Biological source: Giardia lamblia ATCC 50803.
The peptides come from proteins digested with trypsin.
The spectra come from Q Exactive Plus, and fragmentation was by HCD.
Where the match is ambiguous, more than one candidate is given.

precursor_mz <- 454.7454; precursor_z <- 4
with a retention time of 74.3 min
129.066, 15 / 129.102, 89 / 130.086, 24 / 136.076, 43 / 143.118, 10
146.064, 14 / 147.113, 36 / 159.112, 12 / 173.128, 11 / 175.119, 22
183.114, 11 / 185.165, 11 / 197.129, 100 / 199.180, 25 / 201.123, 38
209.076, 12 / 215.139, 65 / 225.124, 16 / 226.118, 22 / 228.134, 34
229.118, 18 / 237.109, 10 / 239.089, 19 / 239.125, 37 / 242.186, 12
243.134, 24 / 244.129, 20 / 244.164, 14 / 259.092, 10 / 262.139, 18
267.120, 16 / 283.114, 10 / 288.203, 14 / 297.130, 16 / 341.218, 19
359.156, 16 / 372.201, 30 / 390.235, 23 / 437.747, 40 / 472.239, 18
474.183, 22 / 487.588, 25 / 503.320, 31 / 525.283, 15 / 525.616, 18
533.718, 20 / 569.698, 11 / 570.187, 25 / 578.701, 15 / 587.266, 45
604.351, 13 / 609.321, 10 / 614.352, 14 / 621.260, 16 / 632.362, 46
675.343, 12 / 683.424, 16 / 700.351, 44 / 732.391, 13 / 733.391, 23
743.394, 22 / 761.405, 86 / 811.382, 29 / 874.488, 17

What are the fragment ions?
129.102 is y(1)-H2O | 761.405 is y(6) | 215.139 is a(2) | 632.362 is y(5) | 437.747 is y(7)++ | 147.113 is y(1) | 503.320 is y(4) | 372.201 is y(6)-H2O++ | 811.382 is b(7)-H2O | 487.588 is y(12)+++ | 130.086 is y(1)-NH3 | 243.134 is b(2) | 390.235 is y(3) | 743.394 is y(6)-H2O | 474.183 is int. DKDD | 244.129 is y(2)-H2O | 525.616 is y(13)+++ iso1 | 262.139 is y(2) | 472.239 is int. LDKD | 874.488 is y(7) | 359.156 is int. DKD | 225.124 is b(2)-H2O | 525.283 is y(13)+++ | 614.352 is y(5)-H2O | 609.321 is y(10)++

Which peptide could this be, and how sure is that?
ELLDKDDIIEELKDK
Assignment confidence: secure, 99%

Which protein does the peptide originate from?
Ankyrin repeat protein 1 (GL50803_0041212, A0A644EYT1, Giardia intestinalis), residues 914 to 928.